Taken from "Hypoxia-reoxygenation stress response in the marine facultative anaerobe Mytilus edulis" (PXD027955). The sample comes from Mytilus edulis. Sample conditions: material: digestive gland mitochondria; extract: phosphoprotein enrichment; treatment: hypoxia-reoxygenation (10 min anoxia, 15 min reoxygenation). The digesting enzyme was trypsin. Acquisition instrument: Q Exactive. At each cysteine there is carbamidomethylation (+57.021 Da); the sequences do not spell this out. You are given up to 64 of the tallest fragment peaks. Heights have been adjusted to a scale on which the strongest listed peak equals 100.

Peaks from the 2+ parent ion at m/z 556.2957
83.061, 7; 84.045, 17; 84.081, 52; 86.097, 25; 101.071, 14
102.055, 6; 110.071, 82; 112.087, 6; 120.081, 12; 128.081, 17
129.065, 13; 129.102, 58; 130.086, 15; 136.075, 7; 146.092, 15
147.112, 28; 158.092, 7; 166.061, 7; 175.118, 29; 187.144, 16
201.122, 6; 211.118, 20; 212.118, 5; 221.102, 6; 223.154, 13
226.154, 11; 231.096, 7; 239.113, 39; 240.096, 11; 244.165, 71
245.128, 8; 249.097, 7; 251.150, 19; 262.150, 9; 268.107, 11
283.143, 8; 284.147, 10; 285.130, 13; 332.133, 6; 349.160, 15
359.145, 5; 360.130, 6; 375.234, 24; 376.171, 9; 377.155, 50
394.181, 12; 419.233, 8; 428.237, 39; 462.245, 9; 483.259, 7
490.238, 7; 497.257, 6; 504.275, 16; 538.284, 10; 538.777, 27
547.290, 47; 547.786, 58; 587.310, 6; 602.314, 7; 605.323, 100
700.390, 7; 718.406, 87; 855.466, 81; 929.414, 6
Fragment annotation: {"84.045": "imm(E-H2O)", "86.097": "imm(L/I)", "101.071": "a1", "102.055": "imm(E)", "110.071": "imm(H)", "112.087": "imm(R-NH3)", "158.092": "y1-NH3", "175.118": "y1", "201.122": "int. LS", "223.154": "int. HL-CO", "231.096": "int. TE", "239.113": "b2-H2O", "240.096": "b2-NH3", "251.150": "int. HL", "262.150": "y2", "375.234": "y3", "376.171": "b3-H2O", "377.155": "b3-NH3", "394.181": "b3", "419.233": "y7-H2O++", "428.237": "y7++", "483.259": "y8-H2O++", "490.238": "b4-NH3", "504.275": "y4", "547.290": "precursor-H2O++", "547.786": "precursor-NH3++", "587.310": "y5-H2O", "605.323": "y5", "700.390": "y6-H2O", "718.406": "y6", "855.466": "y7"}
Candidate sequences: {"QQHLTELSR": "99%"}
Modifications: none; Theoretical neutral mass: 1110.5782 Da; Backbone bonds with an ion: 7 of 8; Protein: Septin (MEDL_22122, A0A8S3RF37); Species: Mytilus edulis; Precursor neutral mass: 1110.577 Da; Residues whose order the peaks leave open: none